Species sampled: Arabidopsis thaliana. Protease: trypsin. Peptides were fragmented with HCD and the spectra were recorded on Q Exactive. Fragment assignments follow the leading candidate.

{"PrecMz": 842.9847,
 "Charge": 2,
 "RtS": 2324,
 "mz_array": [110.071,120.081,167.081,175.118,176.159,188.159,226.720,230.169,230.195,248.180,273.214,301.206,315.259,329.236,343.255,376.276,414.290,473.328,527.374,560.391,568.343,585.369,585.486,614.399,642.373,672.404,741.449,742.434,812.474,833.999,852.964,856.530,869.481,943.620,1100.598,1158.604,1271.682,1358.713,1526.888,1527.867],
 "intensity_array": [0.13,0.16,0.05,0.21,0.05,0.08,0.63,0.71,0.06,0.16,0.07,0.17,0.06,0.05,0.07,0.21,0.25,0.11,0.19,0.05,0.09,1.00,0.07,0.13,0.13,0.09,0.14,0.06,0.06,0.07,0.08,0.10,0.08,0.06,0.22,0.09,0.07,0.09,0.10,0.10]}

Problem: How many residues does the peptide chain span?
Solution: Its length is 13 residues.

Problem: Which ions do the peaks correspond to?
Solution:
mz,ion
175.12,y1 +R
585.37,y5
1158.60,y10
1271.68,y11 +I
301.21,b1 +[+229.1629]-A
414.29,b2 +L
527.37,b3 +I
614.40,b4 +S
856.53,b6 +LE
1100.60,b8 +ED
568.34,y5-NH3
273.21,a1
230.17,intact tag

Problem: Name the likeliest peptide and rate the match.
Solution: [+229.1629]-ALISLEEDPSLLR
Assignment confidence: 0.99

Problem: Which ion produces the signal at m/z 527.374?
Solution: At m/z 527.374 the ion is b3, which denotes the first 3 residues (ALI), charge 1+.